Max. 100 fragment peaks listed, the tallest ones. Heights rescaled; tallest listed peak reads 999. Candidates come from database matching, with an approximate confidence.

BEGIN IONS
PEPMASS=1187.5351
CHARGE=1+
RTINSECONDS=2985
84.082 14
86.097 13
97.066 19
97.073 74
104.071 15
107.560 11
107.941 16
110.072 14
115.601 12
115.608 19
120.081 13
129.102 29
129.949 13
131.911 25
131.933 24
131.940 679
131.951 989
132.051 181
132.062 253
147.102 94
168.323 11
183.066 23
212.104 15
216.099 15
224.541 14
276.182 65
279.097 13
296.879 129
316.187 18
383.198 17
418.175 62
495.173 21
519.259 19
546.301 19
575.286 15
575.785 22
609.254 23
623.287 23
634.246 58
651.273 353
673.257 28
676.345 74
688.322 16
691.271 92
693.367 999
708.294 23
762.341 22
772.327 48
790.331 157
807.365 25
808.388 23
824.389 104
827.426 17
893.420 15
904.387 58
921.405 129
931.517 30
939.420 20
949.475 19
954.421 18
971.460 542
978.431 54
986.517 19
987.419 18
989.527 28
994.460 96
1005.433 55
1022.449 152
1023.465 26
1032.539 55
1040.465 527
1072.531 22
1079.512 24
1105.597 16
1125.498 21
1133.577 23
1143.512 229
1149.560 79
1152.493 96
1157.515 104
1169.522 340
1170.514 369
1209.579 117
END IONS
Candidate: SEYDRGVNTF
Certainty: high
Modified residues: none
Molecular formula: C51H74N14O19
Monoisotopic mass: 1186.5255 Da
Bonds covered: 8 of 9
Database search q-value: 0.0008
From protein: Proteasome subunit alpha type-5 (PSMA5, P28066)
Residues the ladder does not order: S1-E2
Explained peaks: 120.08: immonium F | 216.10: internal NT | 279.10: internal YD | 495.17: b4 | 519.26: y5-H2O | 634.25: b5-NH3 | 651.27: b5 | 676.35: y6-NH3 | 691.27: b6-NH3 | 693.37: y6 | 708.29: b6 | 790.33: b7-NH3 | 807.37: b7 | 808.39: y7 | 904.39: b8-NH3 | 921.41: b8 | 954.42: y8-NH3 | 971.46: y8 | 994.46: a9 | 1005.43: b9-NH3 | 1022.45: b9 | 1169.52: precursor-H2O | 1170.51: precursor-NH3

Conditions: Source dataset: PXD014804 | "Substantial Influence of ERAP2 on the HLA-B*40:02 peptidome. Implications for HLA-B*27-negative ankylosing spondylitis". The sample was prepared from Homo sapiens. Sample conditions: strain: HMy2.C1R transfected with HLA-B*40:02; material: B lymphoblastoid cells; extract: HLA class I-bound peptides (W6/32 immunoaffinity, acid elution). No protease was used to prepare these peptides. Fragment spectra were generated by HCD and measured on Q Exactive.